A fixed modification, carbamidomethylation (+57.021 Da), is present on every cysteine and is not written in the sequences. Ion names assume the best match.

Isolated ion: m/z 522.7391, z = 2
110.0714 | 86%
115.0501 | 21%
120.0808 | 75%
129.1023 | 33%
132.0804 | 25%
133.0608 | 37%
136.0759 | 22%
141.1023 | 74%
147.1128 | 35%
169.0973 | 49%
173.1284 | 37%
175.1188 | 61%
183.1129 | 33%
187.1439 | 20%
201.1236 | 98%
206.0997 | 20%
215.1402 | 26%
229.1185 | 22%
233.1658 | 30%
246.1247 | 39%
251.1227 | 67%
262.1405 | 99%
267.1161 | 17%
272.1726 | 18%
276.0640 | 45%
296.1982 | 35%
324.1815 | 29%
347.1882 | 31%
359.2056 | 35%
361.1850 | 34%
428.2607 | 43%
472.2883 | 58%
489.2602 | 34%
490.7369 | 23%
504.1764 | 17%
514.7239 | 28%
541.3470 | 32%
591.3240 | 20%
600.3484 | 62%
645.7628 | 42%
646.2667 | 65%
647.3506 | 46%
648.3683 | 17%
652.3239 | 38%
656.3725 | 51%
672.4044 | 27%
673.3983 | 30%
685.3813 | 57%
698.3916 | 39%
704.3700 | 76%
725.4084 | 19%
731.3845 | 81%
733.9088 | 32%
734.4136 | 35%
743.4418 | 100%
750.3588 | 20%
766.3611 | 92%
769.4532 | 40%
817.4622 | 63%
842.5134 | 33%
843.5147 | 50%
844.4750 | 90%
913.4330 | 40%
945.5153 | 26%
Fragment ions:
- y1 +R, 175.12
- y4 +AGW, 489.26
- y5 +Y, 652.32
- y6 +N, 766.36
- y7 +F, 913.43
- a2, 251.12
- F immonium, 120.08
- Y immonium, 136.08
Best match: MFNYAGWR
ID confidence: 99%
Modifications: none
Monoisotopic mass: 1043.4647 Da
Bonds covered: 5 of 7
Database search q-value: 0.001
Precursor neutral mass: 1043.464 Da
Residues the ladder does not order: A5-W7
Apparently also in the isolation window: VTLMQLPSR (2+), giving b2 201.12, y3 359.21, y4 472.29, y5 600.35, y6 731.38, y7 844.48, y8 945.52

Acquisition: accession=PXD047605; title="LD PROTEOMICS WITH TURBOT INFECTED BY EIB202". Source species: Scophthalmus maximus. The sample: material: liver lipid droplets; time: 48 hours post-injection; treatment: PBS injection (control). Protease: trypsin. The measurements used Q Exactive HF as the mass spectrometer and HCD for fragmentation.